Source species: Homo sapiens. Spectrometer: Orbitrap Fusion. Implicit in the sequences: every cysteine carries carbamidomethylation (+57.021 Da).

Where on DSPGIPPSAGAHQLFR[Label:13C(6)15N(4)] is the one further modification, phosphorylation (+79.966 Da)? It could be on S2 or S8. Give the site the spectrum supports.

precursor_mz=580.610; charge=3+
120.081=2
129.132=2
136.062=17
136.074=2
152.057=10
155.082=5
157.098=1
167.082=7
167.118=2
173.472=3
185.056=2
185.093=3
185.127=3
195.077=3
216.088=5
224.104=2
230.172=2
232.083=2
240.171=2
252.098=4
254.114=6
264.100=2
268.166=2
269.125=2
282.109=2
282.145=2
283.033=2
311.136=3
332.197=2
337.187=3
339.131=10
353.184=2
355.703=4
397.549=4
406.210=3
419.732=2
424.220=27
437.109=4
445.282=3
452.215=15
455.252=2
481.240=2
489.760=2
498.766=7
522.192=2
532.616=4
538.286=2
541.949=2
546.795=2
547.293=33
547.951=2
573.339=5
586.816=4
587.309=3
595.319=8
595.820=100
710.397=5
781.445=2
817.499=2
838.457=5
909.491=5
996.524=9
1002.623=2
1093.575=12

Site: S2. Peptide: DS[Phospho]PGIPPSAGAHQLFR[Label:13C(6)15N(4)]. The site that agrees with y10^2 at 547.293, y11^2 at 595.820 and y10 at 1093.575 is S2 and not S8.

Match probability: 99%
Explained peaks: imm F = 120.081 | internal PG = 155.082 | internal PS-28 = 157.098 | internal PS-18 = 167.082 | y1-18 = 167.118 | b2-98 = 185.056 | internal PS = 185.093 | y1 = 185.127 | internal PGI = 268.166 | b3-98 = 282.109 | internal PPS = 282.145 | b2 = 283.033 | y2 = 332.197 | b4-98 = 339.131 | internal PPSA = 353.184 | y5^2 = 355.703 | y7^2 = 419.732 | b4 = 437.109 | y3 = 445.282 | b5-98 = 452.215 | y8^2 = 455.252 | internal PPSAGA = 481.240 | y9-18^2 = 489.760 | y9^2 = 498.766 | y10-18^2 = 538.286 | y10^2 = 547.293 | precursor-98^3 = 547.951 | y4 = 573.339 | y11-18^2 = 586.816 | y11-17^2 = 587.309 | y11^2 = 595.820 | y5 = 710.397 | y7 = 838.457 | y8 = 909.491 | y9 = 996.524 | y10 = 1093.575